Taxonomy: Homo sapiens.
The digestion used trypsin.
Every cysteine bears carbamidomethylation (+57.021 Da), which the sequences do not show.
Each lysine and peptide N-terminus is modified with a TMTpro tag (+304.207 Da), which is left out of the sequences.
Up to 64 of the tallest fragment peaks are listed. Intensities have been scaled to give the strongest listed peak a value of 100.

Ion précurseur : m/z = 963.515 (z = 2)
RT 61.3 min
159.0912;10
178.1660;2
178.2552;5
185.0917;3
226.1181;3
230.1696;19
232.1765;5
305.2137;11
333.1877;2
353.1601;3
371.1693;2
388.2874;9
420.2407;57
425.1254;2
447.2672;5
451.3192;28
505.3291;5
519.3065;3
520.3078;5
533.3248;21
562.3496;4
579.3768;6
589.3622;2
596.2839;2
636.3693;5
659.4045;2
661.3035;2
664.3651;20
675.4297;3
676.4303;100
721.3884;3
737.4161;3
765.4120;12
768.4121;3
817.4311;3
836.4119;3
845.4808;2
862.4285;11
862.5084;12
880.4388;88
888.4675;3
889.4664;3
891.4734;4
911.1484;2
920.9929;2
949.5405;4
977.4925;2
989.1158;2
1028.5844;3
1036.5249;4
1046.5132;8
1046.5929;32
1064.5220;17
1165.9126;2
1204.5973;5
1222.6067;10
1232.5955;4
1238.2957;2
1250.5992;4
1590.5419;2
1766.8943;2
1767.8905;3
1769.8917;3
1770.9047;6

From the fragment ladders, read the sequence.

Precursor record: m/z 963.515 | charge 2+ | neutral mass 1925.015 Da.

The y ions, taken from the C-terminus, build up from water plus a proton (19.018):
y1 451.3192: +432.3014 = K(+304.21)
y2 579.3768: +128.0576 = Q
y3 676.4303: +97.0535 = P
y4 862.5084: +186.0781 = W
y5 949.5405: +87.0321 = S
y6 1046.5929: +97.0524 = P
From the last y ion to the intact peptide (MH+): 879.43 = a gap, not read here

From the N-terminus, the b series, with one proton (1.007) as its origin:
b1 420.2407: +419.2334 = D with the terminal +304.21
b2 533.3248: +113.0841 = L/I
b3 664.3651: +131.0403 = M
b4 765.4120: +101.0469 = T
b5 880.4388: +115.0268 = D
b6 977.4925: +97.0537 = P
b7 1064.5220: +87.0295 = S
b8 1250.5992: +186.0772 = W
Going from the last b ion to the whole peptide (MH+ minus water): 657.41 = a gap, not read here

DIMTDPSWPQK matches; calculated mass 1925.021 Da. These steps cannot tell L from I.

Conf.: almost certain
Peak labels:
| m/z | ion |
|---|---|
| 159.0912 | W immonium |
| 185.0917 | internal-PS |
| 226.1181 | internal-PQ |
| 305.2137 | cleaved tag |
| 353.1601 | internal-PSW-H2O |
| 371.1693 | internal-PSW |
| 420.2407 | b1 |
| 451.3192 | y1 |
| 505.3291 | a2 |
| 533.3248 | b2 |
| 562.3496 | y2-NH3 |
| 579.3768 | y2 |
| 596.2839 | internal-PSWPQ |
| 636.3693 | a3 |
| 659.4045 | y3-NH3 |
| 664.3651 | b3 |
| 676.4303 | y3 |
| 737.4161 | a4 |
| 765.4120 | b4 |
| 845.4808 | y4-NH3 |
| 862.4285 | b5-H2O |
| 862.5084 | y4 |
| 880.4388 | b5 |
| 949.5405 | y5 |
| 977.4925 | b6 |
| 1028.5844 | y6-H2O |
| 1036.5249 | a7 |
| 1046.5132 | b7-H2O |
| 1046.5929 | y6 |
| 1064.5220 | b7 |
| 1222.6067 | a8 |
| 1232.5955 | b8-H2O |
| 1250.5992 | b8 |